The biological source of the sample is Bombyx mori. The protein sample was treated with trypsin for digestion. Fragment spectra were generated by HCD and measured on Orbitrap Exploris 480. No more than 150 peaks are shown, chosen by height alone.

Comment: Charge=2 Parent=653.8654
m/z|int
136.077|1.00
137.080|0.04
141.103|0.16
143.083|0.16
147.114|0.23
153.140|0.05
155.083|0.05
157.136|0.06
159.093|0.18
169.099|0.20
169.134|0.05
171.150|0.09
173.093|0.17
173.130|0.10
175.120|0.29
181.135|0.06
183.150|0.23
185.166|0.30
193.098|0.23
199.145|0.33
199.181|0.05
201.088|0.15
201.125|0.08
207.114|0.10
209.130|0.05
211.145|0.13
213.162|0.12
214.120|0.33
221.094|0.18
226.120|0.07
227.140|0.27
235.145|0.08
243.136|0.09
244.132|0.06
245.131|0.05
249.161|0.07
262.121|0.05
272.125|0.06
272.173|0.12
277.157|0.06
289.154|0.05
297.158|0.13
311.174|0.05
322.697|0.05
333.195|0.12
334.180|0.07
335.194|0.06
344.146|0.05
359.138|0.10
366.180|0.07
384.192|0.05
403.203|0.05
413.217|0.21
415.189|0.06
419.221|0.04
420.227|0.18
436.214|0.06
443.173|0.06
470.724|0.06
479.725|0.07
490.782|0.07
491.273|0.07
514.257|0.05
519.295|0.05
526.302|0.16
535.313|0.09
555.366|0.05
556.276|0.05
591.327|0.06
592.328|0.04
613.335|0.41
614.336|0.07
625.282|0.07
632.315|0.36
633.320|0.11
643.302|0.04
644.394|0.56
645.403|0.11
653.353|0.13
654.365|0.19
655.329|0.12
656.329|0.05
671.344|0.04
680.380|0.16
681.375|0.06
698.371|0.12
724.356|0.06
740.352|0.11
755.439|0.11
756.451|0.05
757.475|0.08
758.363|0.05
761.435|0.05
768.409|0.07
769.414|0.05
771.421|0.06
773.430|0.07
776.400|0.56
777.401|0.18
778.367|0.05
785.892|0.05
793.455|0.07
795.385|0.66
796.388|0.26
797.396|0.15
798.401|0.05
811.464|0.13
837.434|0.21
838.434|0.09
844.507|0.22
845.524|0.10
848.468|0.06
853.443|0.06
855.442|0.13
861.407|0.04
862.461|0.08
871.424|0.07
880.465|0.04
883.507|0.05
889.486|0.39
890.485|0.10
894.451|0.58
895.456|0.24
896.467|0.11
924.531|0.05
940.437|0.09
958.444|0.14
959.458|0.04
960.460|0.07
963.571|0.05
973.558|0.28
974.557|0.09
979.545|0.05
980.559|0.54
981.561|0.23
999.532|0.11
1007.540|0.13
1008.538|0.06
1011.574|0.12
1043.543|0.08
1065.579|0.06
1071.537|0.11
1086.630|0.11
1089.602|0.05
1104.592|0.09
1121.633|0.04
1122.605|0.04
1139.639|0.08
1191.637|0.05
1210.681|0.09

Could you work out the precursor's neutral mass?
First m/z − 1.00728, then × 2: 1305.716 Da.

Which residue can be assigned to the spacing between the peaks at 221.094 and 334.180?
The residue matching the gap of 113.086 is leucine or isoleucine (L/I), residue mass 113.084.

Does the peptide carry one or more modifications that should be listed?
No, none to report.

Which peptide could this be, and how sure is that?
  GYLESLPFKPR (99%)

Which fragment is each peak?
y1 +R 175.12
y2 +P 272.17
y5 +PFK 644.39
y5 2+ 322.70
y6 +L 757.48
y7 +S 844.51
y8 +E 973.56
y9 +L 1086.63
b2 +GY 221.09
b3 +L 334.18
y9-NH3 2+ 535.31
a2 193.10
Y immonium 136.08
Y immonium M+1 137.08
y8 M+1 974.56